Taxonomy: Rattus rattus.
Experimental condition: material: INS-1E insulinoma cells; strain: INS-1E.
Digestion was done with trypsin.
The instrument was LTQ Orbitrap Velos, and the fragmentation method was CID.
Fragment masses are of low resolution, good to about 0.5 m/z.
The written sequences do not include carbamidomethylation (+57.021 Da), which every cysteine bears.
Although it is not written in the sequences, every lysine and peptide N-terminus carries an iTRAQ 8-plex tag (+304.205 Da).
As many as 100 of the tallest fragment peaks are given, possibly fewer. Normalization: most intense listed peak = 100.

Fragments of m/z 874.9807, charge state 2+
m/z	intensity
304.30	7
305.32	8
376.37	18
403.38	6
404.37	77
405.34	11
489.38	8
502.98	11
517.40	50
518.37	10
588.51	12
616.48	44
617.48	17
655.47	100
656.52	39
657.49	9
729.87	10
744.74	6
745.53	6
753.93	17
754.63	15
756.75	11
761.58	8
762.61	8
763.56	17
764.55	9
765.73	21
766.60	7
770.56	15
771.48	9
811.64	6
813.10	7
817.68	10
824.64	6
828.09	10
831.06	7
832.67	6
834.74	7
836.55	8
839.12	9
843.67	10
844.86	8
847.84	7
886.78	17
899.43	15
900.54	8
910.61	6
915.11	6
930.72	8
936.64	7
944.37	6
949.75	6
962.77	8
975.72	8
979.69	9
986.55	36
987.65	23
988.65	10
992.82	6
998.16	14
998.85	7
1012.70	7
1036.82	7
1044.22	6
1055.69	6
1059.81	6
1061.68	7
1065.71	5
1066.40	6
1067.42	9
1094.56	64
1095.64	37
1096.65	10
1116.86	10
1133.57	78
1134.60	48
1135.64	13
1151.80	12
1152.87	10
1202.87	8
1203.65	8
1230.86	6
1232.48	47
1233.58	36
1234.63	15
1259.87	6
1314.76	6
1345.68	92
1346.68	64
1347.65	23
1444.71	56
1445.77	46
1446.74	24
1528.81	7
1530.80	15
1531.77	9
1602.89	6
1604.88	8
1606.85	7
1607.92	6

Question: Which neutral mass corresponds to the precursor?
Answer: 1747.947 Da. Working: subtract the proton mass 1.00728 from the m/z, then multiply by 2.

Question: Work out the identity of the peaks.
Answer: 655.47: y5, 770.56: y6 +D, 899.43: y7 +E, 986.55: y8 +S, 1133.57: y9 +F, 1232.48: y10 +V, 1345.68: y11 +L, 404.37: b1 +V, 517.40: b2 +L, 616.48: b3 +V, 763.56: b4 +F, 979.69: b6 +SE, 1094.56: b7 +D, 1151.80: b8 +G, 1314.76: b9 +Y, 745.53: b4-H2O, 832.67: b5-H2O, 376.37: a1, 489.38: a2, 588.51: a3, 405.34: b1 iso1, 518.37: b2 iso1, 617.48: b3 iso1, 656.52: y5 iso1, 764.55: b4 iso1, 771.48: y6 iso1, 900.54: y7 iso1, 987.65: y8 iso1, 1095.64: b7 iso1, 1134.60: y9 iso1, 1152.87: b8 iso1, 1233.58: y10 iso1, 1346.68: y11 iso1

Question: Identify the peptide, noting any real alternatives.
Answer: {"VLVFSEDGYFLR": 0.99}

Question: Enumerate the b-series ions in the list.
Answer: b1, b2, b3, b4, b6, b7, b8 and b9.

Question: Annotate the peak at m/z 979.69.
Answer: The m/z 979.69 peak is b6, meaning the first 6 residues (VLVFSE), charge 1+.

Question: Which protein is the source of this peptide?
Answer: NHL repeat-containing protein 3 (Nhlrc3, A6JV97, Rattus norvegicus), residues 126 to 137.